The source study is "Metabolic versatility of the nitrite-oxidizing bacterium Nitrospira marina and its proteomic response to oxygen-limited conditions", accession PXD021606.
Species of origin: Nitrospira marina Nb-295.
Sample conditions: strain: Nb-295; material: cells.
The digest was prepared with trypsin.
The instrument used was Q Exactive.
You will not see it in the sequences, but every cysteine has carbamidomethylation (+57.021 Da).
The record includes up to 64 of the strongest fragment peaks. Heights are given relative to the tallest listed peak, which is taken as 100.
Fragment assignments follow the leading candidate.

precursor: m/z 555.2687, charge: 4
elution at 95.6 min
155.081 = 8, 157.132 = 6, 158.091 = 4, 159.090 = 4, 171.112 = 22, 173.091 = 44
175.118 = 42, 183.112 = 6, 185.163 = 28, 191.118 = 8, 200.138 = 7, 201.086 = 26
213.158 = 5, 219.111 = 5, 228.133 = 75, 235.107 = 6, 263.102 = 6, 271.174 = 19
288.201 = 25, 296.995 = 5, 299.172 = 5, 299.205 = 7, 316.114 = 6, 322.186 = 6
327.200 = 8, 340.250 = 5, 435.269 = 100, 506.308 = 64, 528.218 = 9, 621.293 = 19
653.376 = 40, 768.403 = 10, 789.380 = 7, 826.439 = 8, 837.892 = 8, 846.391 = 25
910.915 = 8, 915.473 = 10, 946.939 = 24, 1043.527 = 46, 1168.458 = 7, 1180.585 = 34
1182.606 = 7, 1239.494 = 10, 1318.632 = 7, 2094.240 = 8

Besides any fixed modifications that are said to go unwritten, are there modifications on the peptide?
The answer is no.

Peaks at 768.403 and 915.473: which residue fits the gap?
Observed difference: 147.070. Matching residue: phenylalanine (F). Residue mass: 147.068.

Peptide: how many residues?
Its length is 21 residues.

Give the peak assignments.
| m/z | ion |
|---|---|
| 158.091 | y1-NH3 |
| 171.112 | internal GL |
| 173.091 | internal AE-CO |
| 175.118 | y1 |
| 185.163 | internal LV-CO |
| 191.118 | internal AF-CO |
| 200.138 | a3 |
| 201.086 | internal AE |
| 213.158 | internal LV |
| 219.111 | internal AF |
| 228.133 | b3 |
| 235.107 | internal FD-CO |
| 263.102 | internal FD |
| 271.174 | y2-NH3 |
| 288.201 | y2 |
| 299.205 | a4 |
| 316.114 | internal AED |
| 327.200 | b4 |
| 435.269 | y3 |
| 506.308 | y4 |
| 653.376 | y5 |
| 768.403 | y6 |
| 837.892 | y15-NH3++ |
| 846.391 | y15++ |
| 910.915 | y16++ |
| 915.473 | y7 |
| 1043.527 | y9 |
| 1180.585 | y10 |

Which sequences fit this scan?
GGLVAEDGTTHHGAFDFAFLR [90%]

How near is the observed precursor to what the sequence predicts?
The theoretical value, m/z 555.2724, yields a relative error of -6.6 ppm.

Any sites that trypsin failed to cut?
The peptide contains none.

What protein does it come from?
1-deoxy-D-xylulose-5-phosphate synthase (dxs, D8PBM6, Nitrospira defluvii), residues 417 to 437.